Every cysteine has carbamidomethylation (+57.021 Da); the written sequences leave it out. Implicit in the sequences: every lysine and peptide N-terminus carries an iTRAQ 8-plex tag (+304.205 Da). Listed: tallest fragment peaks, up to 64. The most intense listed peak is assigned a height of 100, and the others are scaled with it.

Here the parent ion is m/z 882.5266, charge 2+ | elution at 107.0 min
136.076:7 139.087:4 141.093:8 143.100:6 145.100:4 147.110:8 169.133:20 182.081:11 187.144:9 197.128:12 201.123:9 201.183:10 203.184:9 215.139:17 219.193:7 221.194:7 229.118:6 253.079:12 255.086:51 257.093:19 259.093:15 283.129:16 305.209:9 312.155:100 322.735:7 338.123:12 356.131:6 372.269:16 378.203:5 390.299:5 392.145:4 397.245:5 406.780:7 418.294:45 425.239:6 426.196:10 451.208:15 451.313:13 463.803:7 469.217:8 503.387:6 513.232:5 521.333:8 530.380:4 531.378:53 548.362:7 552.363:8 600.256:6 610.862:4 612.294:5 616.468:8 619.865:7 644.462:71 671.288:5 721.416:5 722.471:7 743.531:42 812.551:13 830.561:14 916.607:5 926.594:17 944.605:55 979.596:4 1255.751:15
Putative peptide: LLIVSNPVDILTY
Confidence: 95%
Competing matches: LIIVSNPVDILTY (5%)
The sequence fits with Ile and with Leu.
Molecular formula: C76[13C]7H138N17[15N]O23 | Mass error: -0.1 ppm | Measured neutral mass: 1763.039 Da | Stretches of unproven order: P7-D9
Identified fragments under the best match: 136.076 = imm(Y) | 169.133 = internal PV-CO | 182.081 = y1 | 187.144 = internal LT-CO | 197.128 = internal PV | 201.123 = internal DI-CO | 215.139 = internal LT | 229.118 = internal DI | 283.129 = y2 | 305.209 = whole tag | 312.155 = internal PVD | 378.203 = y3-H2O | 390.299 = a1 | 418.294 = b1 | 425.239 = internal PVDI | 426.196 = internal NPVD | 503.387 = a2 | 531.378 = b2 | 616.468 = a3 | 644.462 = b3 | 743.531 = b4 | 812.551 = b5-H2O | 830.561 = b5 | 916.607 = a6 | 926.594 = b6-H2O | 944.605 = b6 | 1255.751 = b9

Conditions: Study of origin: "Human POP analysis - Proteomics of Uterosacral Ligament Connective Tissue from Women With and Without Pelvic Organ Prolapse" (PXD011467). Sample source (organism): Homo sapiens. Recorded for this sample: material: uterosacral ligament connective tissue. For digestion, trypsin was used. Run on Q Exactive.